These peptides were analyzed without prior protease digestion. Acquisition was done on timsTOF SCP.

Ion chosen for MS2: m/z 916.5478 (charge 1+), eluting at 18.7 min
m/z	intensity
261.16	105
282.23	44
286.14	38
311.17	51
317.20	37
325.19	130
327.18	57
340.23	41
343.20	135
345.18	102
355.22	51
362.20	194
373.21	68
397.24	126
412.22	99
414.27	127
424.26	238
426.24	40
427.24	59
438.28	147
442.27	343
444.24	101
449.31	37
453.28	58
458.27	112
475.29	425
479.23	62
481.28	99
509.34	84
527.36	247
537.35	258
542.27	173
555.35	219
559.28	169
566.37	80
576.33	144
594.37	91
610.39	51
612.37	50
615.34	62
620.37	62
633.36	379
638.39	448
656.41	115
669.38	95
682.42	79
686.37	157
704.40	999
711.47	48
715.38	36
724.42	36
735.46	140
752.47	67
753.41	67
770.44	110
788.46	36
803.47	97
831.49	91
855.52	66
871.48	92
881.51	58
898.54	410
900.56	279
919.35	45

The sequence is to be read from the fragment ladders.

The neutral mass of the precursor (m/z 916.5478, 1+) is 915.541 Da.

y-ion series, C-terminus onward, starting at 19.018 (water plus a proton):
y2 261.16: +242.14 = a mass that would fit E + L/I, or K + N
y3 362.20: +101.04 = T
y4 475.29: +113.09 = L/I
y5 576.33: +101.04 = T
y6 633.36: +57.03 = G
y7 704.40: +71.04 = A
y8 803.47: +99.07 = V
From: last y ion; to: whole peptide (MH+); difference: 113.08 = L/I

b ladder, read from the N-terminal end, beginning with a proton (1.007):
b(n) 442.27: +441.26 = a stretch of undetermined residues
b(n) 555.35: +113.08 = L/I
b(n) 656.41: +101.06 = T
b(n) 770.44: +114.03 = N
Remainder from the last b ion to MH+ minus water: 128.10 = K

Match: IVAGTLTNK, calculated mass 915.539 Da. The masses do not tell L from I, so that choice is not read from the ladders.

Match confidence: almost certain
Fragment assignments:
261.16 → y2
343.20 → internal AGTL
362.20 → y3
373.21 → internal GTLT
414.27 → a5
424.26 → b5-H2O
442.27 → b5
458.27 → y4-NH3
475.29 → y4
527.36 → a6
537.35 → b6-H2O
555.35 → b6
576.33 → y5
615.34 → y6-H2O
633.36 → y6
638.39 → b7-H2O
656.41 → b7
686.37 → y7-H2O
704.40 → y7
753.41 → b8-NH3
770.44 → b8
803.47 → y8
898.54 → precursor-H2O